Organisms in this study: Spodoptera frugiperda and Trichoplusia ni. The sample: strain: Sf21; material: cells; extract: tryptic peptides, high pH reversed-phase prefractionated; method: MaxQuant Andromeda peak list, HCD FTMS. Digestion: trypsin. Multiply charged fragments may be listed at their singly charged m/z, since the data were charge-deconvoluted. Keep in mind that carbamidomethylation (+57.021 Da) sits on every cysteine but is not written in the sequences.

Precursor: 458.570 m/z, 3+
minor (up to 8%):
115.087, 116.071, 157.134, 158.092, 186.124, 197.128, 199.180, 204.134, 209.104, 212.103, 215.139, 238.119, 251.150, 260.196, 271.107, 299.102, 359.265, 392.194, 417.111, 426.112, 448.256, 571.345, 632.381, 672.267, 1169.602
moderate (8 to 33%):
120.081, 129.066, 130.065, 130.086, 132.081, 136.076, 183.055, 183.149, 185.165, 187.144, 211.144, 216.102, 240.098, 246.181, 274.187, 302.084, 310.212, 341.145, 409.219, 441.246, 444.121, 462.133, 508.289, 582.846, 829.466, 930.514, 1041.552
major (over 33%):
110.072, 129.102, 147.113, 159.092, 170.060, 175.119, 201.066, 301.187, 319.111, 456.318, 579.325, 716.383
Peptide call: WEQTLHAVYAR
Confidence in the match: very high
Mods: none | Monoisotopic mass: 1372.6888 Da | Bond coverage: 7 of 10 | Residues the ladder does not order: W1-Q3, Y9-A10
Peak assignments: 716.383 = y6, 110.072 = immonium H, 159.092 = immonium W, 579.325 = y5, 175.119 = y1, 508.289 = y4, 136.076 = immonium Y, 409.219 = y3, 829.466 = y7, 930.514 = y8, 1041.552 = y9-NH3, 158.092 = y1-NH3, 1169.602 = y10-H2O, 392.194 = y3-NH3